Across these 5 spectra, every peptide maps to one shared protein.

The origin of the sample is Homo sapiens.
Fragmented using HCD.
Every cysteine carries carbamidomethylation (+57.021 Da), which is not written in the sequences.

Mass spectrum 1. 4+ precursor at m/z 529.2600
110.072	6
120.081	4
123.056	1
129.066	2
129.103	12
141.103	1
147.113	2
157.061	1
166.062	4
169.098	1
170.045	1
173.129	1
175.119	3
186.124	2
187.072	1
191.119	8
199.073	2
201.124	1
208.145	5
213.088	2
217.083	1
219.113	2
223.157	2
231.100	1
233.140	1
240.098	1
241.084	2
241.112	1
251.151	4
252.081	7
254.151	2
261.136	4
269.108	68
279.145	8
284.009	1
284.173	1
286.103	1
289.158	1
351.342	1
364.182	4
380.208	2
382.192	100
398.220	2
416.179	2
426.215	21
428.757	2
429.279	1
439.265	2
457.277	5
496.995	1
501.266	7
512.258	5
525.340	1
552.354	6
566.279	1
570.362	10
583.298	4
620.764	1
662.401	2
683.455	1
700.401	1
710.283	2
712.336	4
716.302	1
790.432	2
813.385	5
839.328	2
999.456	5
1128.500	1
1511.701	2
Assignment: GKGTILISSEEGETEANNHK (90%)
Fragment assignments: imm(H) (110.072), y1-18 (129.103), y1 (147.113), b2-17 (169.098), b2 (186.124), y2 (284.173), y3-18 (380.208), y3 (398.220), b5-18 (439.265), b5 (457.277), y4 (512.258), b6-18 (552.354), y5-17 (566.279), b6 (570.362), y5 (583.298), y11-17^2 (620.764), b7 (683.455), y6 (712.336), y13^2 (716.302), y7 (813.385), y9 (999.456), y10 (1128.500)

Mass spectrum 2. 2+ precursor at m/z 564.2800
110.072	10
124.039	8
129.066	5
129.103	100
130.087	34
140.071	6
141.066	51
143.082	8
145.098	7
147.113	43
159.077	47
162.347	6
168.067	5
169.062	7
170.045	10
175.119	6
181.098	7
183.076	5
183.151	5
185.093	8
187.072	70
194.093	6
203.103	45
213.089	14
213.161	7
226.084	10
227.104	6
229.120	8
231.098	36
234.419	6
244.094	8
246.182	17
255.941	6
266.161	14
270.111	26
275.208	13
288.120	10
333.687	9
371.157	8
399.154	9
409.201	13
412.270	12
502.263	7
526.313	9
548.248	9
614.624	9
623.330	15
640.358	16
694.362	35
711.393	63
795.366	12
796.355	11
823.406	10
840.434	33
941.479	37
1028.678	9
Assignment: GETEANNHKK (90%)
Fragment assignments: imm(H) (110.072), y1-18 (129.103), y1-17 (130.087), y1 (147.113), a2 (159.077), b2-18 (169.062), b2 (187.072), internal ET-28 (203.103), internal ET-18 (213.089), internal ET (231.098), internal HK (266.161), b3-18 (270.111), y2 (275.208), b3 (288.120), b4-18 (399.154), y3 (412.270), y4 (526.313), y5-17 (623.330), y5 (640.358), y6-17 (694.362), y6 (711.393), y7-17 (823.406), y7 (840.434), y8 (941.479)

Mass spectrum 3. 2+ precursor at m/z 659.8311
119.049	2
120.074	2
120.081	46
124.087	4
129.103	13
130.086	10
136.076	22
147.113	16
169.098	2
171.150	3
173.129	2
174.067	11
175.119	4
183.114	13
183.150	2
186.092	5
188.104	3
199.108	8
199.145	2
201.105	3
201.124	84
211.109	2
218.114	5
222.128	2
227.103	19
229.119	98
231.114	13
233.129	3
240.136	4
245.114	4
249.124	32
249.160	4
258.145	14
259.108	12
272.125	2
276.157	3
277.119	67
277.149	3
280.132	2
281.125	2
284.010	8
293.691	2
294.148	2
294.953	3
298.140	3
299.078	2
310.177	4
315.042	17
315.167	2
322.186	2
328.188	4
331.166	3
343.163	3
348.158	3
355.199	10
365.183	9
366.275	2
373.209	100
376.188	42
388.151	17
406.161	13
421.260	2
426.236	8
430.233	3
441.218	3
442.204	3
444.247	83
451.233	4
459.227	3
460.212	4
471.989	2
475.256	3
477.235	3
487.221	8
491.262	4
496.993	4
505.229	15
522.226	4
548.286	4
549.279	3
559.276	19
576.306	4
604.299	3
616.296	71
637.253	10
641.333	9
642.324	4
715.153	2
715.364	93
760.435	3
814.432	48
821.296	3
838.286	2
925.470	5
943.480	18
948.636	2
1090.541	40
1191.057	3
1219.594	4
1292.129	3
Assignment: VEFEVVGDAPEK (99%)
Fragment assignments: imm(F) (120.081), y1-18 (129.103), y1-17 (130.086), y1 (147.113), internal AP (169.098), internal VV-28 (171.150), internal PE-28 (199.108), internal VV (199.145), a2 (201.124), b2-18 (211.109), internal PE (227.103), b2 (229.119), internal EF-28 (249.124), y2-18 (258.145), internal EF-18 (259.108), internal VGD (272.125), y2 (276.157), internal EF (277.119), internal APE-18 (280.132), internal APE (298.140), internal EVV-18 (310.177), internal EVV (328.188), internal VGDA (343.163), y3-18 (355.199), y3 (373.209), b3 (376.188), internal EFE-18 (388.151), internal EFE (406.161), y4-18 (426.236), y4 (444.247), internal FEVV (475.256), a4 (477.235), b4-18 (487.221), b4 (505.229), y5 (559.276), a5 (576.306), b5 (604.299), y6 (616.296), y7 (715.364), y8 (814.432), y9-18 (925.470), y9 (943.480), y10 (1090.541), y11 (1219.594)

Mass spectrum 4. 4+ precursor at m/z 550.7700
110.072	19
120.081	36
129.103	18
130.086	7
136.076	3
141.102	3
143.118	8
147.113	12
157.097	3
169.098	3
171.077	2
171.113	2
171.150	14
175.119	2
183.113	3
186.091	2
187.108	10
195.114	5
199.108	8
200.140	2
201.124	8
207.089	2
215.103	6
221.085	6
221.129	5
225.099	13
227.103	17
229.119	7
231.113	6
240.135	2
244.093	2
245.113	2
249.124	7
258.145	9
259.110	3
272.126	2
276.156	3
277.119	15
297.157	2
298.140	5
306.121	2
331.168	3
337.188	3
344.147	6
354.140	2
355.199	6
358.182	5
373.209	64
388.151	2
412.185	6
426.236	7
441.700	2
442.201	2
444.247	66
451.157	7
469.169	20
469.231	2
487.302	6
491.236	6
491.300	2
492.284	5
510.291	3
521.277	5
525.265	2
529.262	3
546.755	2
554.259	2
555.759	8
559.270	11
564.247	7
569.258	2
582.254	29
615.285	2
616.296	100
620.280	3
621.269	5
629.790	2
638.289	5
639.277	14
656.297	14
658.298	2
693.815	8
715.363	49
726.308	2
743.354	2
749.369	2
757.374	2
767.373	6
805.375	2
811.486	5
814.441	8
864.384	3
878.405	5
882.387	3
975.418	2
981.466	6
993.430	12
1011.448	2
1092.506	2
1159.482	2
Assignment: HSEDLGKDVEFEVVGDAPEK (90%)
Fragment assignments: imm(H) (110.072), imm(F) (120.081), y1-18 (129.103), y1-17 (130.086), internal AP-28 (141.102), internal LG-28 (143.118), y1 (147.113), internal VG (157.097), internal AP (169.098), internal LG (171.113), y3^2 (187.108), internal PE-28 (199.108), internal DL-28 (201.124), b2-18 (207.089), internal DV (215.103), b2 (225.099), internal PE (227.103), internal DL (229.119), internal GDA (244.093), internal EF-28 (249.124), y2-18 (258.145), internal EF-18 (259.110), internal VGD (272.126), y2 (276.156), internal EF (277.119), internal APE (298.140), internal DVE (344.147), b3 (354.140), y3-18 (355.199), y7^2 (358.182), y3 (373.209), y4-18 (426.236), b8^2 (441.700), y4 (444.247), b4-18 (451.157), b4 (469.169), b9^2 (491.236), b10-18^2 (546.755), a5 (554.259), b10^2 (555.759), y5 (559.270), b5-18 (564.247), b5 (582.254), y6 (616.296), b6-18 (621.269), b6 (639.277), b12^2 (693.815), y7 (715.363), b13^2 (743.354), b7-18 (749.369), b7 (767.373), y8 (814.441), b8-18 (864.384), b9 (981.466), b10-18 (1092.506)

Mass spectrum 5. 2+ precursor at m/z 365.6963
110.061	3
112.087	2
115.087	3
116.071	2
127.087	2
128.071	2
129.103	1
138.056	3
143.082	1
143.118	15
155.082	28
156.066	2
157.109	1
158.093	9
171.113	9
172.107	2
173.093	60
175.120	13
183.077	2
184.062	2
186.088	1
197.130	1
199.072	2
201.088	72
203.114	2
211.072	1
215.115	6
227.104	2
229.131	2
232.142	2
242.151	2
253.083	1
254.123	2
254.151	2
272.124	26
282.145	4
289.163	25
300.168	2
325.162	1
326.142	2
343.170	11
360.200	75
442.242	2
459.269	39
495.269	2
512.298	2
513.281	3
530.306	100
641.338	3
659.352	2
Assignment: AEAVAGGR (99%)
Fragment assignments: imm(R-17) (112.087), internal AV-28 (143.118), y1-18 (157.109), y1-17 (158.093), internal AV (171.113), a2 (173.093), y1 (175.120), b2-18 (183.077), internal AGG (186.088), b2 (201.088), y2-17 (215.115), y2 (232.142), internal AVA (242.151), b3 (272.124), y3 (289.163), y4-17 (343.170), y4 (360.200), y5-17 (442.242), y5 (459.269), y6-17 (513.281), y6 (530.306), y7-18 (641.338), y7 (659.352)

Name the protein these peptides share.
SUMO-activating enzyme subunit 2 (UBA2, Q9UBT2).

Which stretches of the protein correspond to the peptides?
AEAVAGGR (12-19), GKGTILISSEEGETEANNHK (485-504), GETEANNHKK (496-505), HSEDLGKDVEFEVVGDAPEK (534-553), VEFEVVGDAPEK (542-553).

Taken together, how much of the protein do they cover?
49 of 640 residues (8%).